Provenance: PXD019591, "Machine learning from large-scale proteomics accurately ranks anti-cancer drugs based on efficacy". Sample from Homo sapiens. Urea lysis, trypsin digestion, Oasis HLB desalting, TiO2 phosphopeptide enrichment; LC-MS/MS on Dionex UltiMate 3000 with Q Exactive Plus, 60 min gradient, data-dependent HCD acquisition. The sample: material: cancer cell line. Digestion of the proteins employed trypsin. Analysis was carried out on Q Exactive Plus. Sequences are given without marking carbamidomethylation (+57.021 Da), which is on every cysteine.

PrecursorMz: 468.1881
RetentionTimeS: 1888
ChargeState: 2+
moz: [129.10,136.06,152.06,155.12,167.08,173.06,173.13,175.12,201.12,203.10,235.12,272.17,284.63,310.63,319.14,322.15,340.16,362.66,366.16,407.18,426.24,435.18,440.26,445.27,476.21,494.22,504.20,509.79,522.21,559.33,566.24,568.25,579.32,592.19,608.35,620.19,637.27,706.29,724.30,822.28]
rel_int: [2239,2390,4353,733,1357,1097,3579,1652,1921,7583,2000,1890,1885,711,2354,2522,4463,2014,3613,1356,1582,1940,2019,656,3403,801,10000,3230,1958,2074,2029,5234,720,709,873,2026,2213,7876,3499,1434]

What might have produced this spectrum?
ISS[+79.9663]PMHPS
Chance of being right: 99%

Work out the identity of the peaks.
173.13 a2, 201.12 b2, 203.10 y2, 284.63 y5++, 319.14 y6-H3PO4++, 322.15 y3-H2O, 340.16 y3, 362.66 y7-H3PO4++, 366.16 int(PMH), 568.25 y5, 637.27 y6-H3PO4, 724.30 y7-H3PO4, 822.28 y7